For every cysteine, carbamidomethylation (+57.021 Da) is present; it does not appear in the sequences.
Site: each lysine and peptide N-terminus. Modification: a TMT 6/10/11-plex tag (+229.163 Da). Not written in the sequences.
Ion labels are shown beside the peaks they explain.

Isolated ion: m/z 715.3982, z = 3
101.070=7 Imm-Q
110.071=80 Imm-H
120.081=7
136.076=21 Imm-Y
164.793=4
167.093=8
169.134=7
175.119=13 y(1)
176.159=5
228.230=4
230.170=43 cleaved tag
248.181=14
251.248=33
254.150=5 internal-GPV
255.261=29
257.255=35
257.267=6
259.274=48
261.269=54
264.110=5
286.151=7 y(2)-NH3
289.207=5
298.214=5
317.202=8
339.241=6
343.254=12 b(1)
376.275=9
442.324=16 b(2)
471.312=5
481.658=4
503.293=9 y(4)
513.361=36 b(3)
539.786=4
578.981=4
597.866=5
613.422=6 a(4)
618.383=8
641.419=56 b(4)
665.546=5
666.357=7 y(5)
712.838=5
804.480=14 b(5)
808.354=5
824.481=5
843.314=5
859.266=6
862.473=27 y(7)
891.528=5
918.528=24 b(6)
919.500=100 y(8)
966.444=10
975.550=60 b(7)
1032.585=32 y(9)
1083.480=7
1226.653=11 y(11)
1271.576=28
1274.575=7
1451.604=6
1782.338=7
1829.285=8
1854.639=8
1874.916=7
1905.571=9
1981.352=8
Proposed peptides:
#1 IVAQYNGHLGPVYSLQR 99%
Molecular formula: C95[13C]4H155N26[15N]O26 | Bonds covered: 13 of 16 | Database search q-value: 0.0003 | Observed mass: 2143.173 Da | Residues whose order the peaks leave open: P11-V12, S14-Q16

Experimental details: Biological source: Mytilus galloprovincialis. The proteins had been digested by trypsin. Which instrument? LTQ Orbitrap Elite.